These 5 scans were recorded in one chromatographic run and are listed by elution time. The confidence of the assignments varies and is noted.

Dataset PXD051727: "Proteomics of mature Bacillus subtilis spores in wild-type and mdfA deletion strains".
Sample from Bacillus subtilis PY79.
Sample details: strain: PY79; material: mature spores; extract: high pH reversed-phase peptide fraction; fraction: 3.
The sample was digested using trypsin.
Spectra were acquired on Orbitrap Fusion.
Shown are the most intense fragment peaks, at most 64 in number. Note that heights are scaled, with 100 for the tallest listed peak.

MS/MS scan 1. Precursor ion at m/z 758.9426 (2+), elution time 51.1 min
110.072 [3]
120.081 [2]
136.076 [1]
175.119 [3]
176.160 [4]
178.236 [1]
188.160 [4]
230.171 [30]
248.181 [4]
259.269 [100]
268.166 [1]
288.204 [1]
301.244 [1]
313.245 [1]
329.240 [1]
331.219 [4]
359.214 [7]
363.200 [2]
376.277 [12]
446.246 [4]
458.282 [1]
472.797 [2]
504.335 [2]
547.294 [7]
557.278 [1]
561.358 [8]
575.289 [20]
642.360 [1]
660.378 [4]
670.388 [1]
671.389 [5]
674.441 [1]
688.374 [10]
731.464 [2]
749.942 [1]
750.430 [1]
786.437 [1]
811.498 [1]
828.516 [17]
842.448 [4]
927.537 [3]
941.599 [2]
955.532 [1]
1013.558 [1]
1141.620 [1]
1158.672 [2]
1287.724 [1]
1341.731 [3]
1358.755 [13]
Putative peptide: [TMT6plex]-ESELPGIGQK[TMT6plex] selected as M+1
Assignment confidence: near certain
Other candidates: none in contention
Matched intensity: 46%
Annotated peaks:
110.072 [3] ?
120.081 [2] ?
136.076 [1] ?
175.119 [3] ?
176.160 [4] ?
178.236 [1] ?
188.160 [4] ?
230.171 [30] intact tag
248.181 [4] ?
259.269 [100] ?
268.166 [1] int LPG
288.204 [1] ?
301.244 [1] ?
313.245 [1] ?
329.240 [1] ?
331.219 [4] a1
359.214 [7] b1
363.200 [2] ?
376.277 [12] y1
446.246 [4] b2
458.282 [1] ?
472.797 [2] ?
504.335 [2] y2
547.294 [7] a3
557.278 [1] b3-H2O
561.358 [8] y3
575.289 [20] b3
642.360 [1] ?
660.378 [4] a4
670.388 [1] ?
671.389 [5] ?
674.441 [1] y4
688.374 [10] b4
731.464 [2] y5
749.942 [1] ?
750.430 [1] ?
786.437 [1] ?
811.498 [1] ?
828.516 [17] y6
842.448 [4] b6
927.537 [3] a7
941.599 [2] y7
955.532 [1] b7
1013.558 [1] ?
1141.620 [1] ?
1158.672 [2] ?
1287.724 [1] ?
1341.731 [3] ?
1358.755 [13] ?

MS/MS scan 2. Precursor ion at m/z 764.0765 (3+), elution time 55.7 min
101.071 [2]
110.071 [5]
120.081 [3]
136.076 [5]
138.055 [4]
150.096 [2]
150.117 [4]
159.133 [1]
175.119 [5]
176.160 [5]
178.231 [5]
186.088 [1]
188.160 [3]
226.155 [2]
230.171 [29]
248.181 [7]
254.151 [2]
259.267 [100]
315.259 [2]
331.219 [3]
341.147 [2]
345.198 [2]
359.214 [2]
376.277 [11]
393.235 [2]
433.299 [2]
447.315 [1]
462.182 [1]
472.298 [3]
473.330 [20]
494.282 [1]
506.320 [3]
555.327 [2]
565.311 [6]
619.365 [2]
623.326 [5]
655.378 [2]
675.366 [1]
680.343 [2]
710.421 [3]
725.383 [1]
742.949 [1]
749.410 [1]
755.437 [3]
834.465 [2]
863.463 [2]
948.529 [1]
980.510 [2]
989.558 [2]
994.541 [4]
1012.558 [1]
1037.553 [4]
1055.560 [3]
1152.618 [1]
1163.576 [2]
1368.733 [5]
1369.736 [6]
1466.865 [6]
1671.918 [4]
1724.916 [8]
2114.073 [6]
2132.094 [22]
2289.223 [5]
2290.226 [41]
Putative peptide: [TMT6plex]-TYETQEGTLK[TMT6plex]DVAYGR selected as M+1
Assignment confidence: likely
Other candidates: none in contention
Annotated peaks:
101.071 [2] immonium Q
110.071 [5] ?
120.081 [3] ?
136.076 [5] immonium Y
138.055 [4] ?
150.096 [2] ?
150.117 [4] ?
159.133 [1] ?
175.119 [5] y1
176.160 [5] ?
178.231 [5] ?
186.088 [1] ?
188.160 [3] ?
226.155 [2] ?
230.171 [29] intact tag
248.181 [7] ?
254.151 [2] ?
259.267 [100] ?
315.259 [2] ?
331.219 [3] b1
341.147 [2] ?
345.198 [2] ?
359.214 [2] ?
376.277 [11] ?
393.235 [2] ?
433.299 [2] ?
447.315 [1] ?
462.182 [1] ?
472.298 [3] ?
473.330 [20] ?
494.282 [1] b2
506.320 [3] ?
555.327 [2] ?
565.311 [6] y5
619.365 [2] ?
623.326 [5] b3
655.378 [2] ?
675.366 [1] ?
680.343 [2] y6
710.421 [3] ?
725.383 [1] ?
742.949 [1] ?
749.410 [1] ?
755.437 [3] ?
834.465 [2] ?
863.463 [2] ?
948.529 [1] ?
980.510 [2] ?
989.558 [2] ?
994.541 [4] ?
1012.558 [1] ?
1037.553 [4] ?
1055.560 [3] ?
1152.618 [1] ?
1163.576 [2] ?
1368.733 [5] ?
1369.736 [6] ?
1466.865 [6] ?
1671.918 [4] ?
1724.916 [8] b11
2114.073 [6] ?
2132.094 [22] ?
2289.223 [5] precursor
2290.226 [41] precursor+i

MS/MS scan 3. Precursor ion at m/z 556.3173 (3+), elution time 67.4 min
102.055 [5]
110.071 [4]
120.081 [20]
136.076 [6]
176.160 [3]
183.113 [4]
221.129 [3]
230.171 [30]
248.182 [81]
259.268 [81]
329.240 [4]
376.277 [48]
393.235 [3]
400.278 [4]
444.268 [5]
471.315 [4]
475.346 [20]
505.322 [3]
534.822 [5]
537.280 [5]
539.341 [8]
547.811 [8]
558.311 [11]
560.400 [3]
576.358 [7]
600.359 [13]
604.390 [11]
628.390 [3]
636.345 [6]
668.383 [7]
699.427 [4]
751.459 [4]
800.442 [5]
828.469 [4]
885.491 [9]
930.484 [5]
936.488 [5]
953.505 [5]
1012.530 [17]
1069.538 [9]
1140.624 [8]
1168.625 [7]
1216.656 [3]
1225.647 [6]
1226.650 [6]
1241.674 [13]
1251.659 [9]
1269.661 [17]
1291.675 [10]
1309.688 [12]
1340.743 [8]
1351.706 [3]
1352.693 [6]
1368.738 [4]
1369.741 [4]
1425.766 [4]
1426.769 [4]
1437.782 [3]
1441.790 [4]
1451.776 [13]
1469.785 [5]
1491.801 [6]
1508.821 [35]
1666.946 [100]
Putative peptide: [TMT6plex]-AGIEVEGIEYK[TMT6plex] selected as M+1
Assignment confidence: very likely
Other candidates: none in contention
Matched intensity: 18%
Annotated peaks:
102.055 [5] immonium E
110.071 [4] ?
120.081 [20] ?
136.076 [6] immonium Y
176.160 [3] ?
183.113 [4] ?
221.129 [3] ?
230.171 [30] intact tag
248.182 [81] ?
259.268 [81] ?
329.240 [4] ?
376.277 [48] y1
393.235 [3] ?
400.278 [4] ?
444.268 [5] ?
471.315 [4] b3
475.346 [20] ?
505.322 [3] ?
534.822 [5] ?
537.280 [5] ?
539.341 [8] y2
547.811 [8] ?
558.311 [11] ?
560.400 [3] ?
576.358 [7] ?
600.359 [13] b4
604.390 [11] ?
628.390 [3] ?
636.345 [6] ?
668.383 [7] y3
699.427 [4] b5
751.459 [4] ?
800.442 [5] ?
828.469 [4] b6
885.491 [9] b7
930.484 [5] ?
936.488 [5] ?
953.505 [5] ?
1012.530 [17] ?
1069.538 [9] ?
1140.624 [8] ?
1168.625 [7] ?
1216.656 [3] ?
1225.647 [6] ?
1226.650 [6] ?
1241.674 [13] ?
1251.659 [9] ?
1269.661 [17] ?
1291.675 [10] ?
1309.688 [12] ?
1340.743 [8] ?
1351.706 [3] ?
1352.693 [6] ?
1368.738 [4] ?
1369.741 [4] ?
1425.766 [4] ?
1426.769 [4] ?
1437.782 [3] ?
1441.790 [4] ?
1451.776 [13] ?
1469.785 [5] ?
1491.801 [6] ?
1508.821 [35] ?
1666.946 [100] ?

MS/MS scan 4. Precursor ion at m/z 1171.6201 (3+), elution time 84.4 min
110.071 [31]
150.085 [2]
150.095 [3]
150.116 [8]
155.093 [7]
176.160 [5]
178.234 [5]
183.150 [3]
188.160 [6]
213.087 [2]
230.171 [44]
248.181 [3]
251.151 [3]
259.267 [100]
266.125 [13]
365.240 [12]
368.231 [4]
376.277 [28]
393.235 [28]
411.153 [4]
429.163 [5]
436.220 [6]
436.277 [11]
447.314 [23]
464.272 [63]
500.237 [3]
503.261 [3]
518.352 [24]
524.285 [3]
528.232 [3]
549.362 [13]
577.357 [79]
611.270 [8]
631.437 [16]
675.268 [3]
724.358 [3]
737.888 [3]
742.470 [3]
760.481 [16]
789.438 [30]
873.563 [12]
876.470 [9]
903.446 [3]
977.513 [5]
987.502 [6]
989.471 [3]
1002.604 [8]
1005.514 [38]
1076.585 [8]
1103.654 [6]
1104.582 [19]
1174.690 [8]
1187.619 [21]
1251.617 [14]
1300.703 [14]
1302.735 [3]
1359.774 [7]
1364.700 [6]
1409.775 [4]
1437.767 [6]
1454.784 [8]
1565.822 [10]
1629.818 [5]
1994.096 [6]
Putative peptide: [TMT6plex]-YALPN[Deamidated]SEVM[Oxidation]IHQPLGGAQGQATEIEIAAK[TMT6plex] selected as M+1
Assignment confidence: very likely
Other candidates: none in contention
Matched intensity: 77%
Annotated peaks:
110.071 [31] immonium H
150.085 [2] ?
150.095 [3] ?
150.116 [8] ?
155.093 [7] ?
176.160 [5] ?
178.234 [5] ?
183.150 [3] ?
188.160 [6] ?
213.087 [2] int PN[Deamidated]
230.171 [44] intact tag
248.181 [3] ?
251.151 [3] int IH
259.267 [100] ?
266.125 [13] int HQ
365.240 [12] a1
368.231 [4] ?
376.277 [28] y1
393.235 [28] b1
411.153 [4] ?
429.163 [5] int PN[Deamidated]SE
436.220 [6] ?
436.277 [11] a2
447.314 [23] y2
464.272 [63] b2
500.237 [3] ?
503.261 [3] ?
518.352 [24] y3
524.285 [3] int PLGGAQ
528.232 [3] int PN[Deamidated]SEV
549.362 [13] a3
577.357 [79] b3
611.270 [8] ?
631.437 [16] y4
675.268 [3] int PN[Deamidated]SEVM[Oxidation]
724.358 [3] ?
737.888 [3] ?
742.470 [3] y5-H2O
760.481 [16] y5
789.438 [30] b5
873.563 [12] y6
876.470 [9] b6
903.446 [3] ?
977.513 [5] b16²⁺
987.502 [6] b7-H2O
989.471 [3] ?
1002.604 [8] y7
1005.514 [38] b7
1076.585 [8] a8
1103.654 [6] y8
1104.582 [19] b8
1174.690 [8] y9
1187.619 [21] b9-CH4SO
1251.617 [14] b9
1300.703 [14] b10-CH4SO
1302.735 [3] ?
1359.774 [7] y11
1364.700 [6] b10
1409.775 [4] ?
1437.767 [6] b11-CH4SO
1454.784 [8] ?
1565.822 [10] b12-CH4SO
1629.818 [5] b12
1994.096 [6] y18-NH3

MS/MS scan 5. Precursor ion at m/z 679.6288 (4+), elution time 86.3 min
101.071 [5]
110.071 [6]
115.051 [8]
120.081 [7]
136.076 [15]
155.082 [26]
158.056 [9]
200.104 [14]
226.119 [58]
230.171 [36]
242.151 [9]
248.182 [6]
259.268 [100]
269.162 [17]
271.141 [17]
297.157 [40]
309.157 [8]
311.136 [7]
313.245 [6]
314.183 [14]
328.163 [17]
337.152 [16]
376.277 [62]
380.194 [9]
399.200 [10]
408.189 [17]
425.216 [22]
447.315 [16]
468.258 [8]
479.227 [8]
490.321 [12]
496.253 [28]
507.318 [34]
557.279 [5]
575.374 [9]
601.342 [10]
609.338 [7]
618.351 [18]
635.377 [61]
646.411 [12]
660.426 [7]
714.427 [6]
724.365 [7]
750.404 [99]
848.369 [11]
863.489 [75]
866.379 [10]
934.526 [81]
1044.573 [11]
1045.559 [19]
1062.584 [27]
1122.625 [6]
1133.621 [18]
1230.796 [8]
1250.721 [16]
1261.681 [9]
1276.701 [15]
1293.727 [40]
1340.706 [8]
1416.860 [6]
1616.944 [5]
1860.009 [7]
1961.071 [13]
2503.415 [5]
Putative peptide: [TMT6plex]-ELEITNSSPTNIEVNALGINK[TMT6plex] selected as M+1
Assignment confidence: toss-up
Other candidates: [TMT6plex]-ELEITN[Deamidated]SSPTNIEVNALGINK[TMT6plex] - long shot; [TMT6plex]-ELEITNSSPTN[Deamidated]IEVNALGINK[TMT6plex] - long shot; [TMT6plex]-ELEITNSSPTNIEVN[Deamidated]ALGINK[TMT6plex] - long shot
Annotated peaks (first sequence):
101.071 [5] ?
110.071 [6] ?
115.051 [8] ?
120.081 [7] ?
136.076 [15] ?
155.082 [26] ?
158.056 [9] ?
200.104 [14] ?
226.119 [58] ?
230.171 [36] intact tag
242.151 [9] ?
248.182 [6] ?
259.268 [100] ?
269.162 [17] ?
271.141 [17] ?
297.157 [40] ?
309.157 [8] ?
311.136 [7] ?
313.245 [6] ?
314.183 [14] ?
328.163 [17] ?
337.152 [16] ?
376.277 [62] y1
380.194 [9] ?
399.200 [10] ?
408.189 [17] ?
425.216 [22] ?
447.315 [16] ?
468.258 [8] ?
479.227 [8] ?
490.321 [12] y2
496.253 [28] ?
507.318 [34] ?
557.279 [5] ?
575.374 [9] ?
601.342 [10] b3
609.338 [7] ?
618.351 [18] ?
635.377 [61] ?
646.411 [12] ?
660.426 [7] y4
714.427 [6] b4
724.365 [7] ?
750.404 [99] ?
848.369 [11] ?
863.489 [75] ?
866.379 [10] ?
934.526 [81] ?
1044.573 [11] ?
1045.559 [19] ?
1062.584 [27] ?
1122.625 [6] ?
1133.621 [18] ?
1230.796 [8] ?
1250.721 [16] ?
1261.681 [9] ?
1276.701 [15] ?
1293.727 [40] ?
1340.706 [8] ?
1416.860 [6] ?
1616.944 [5] ?
1860.009 [7] ?
1961.071 [13] ?
2503.415 [5] ?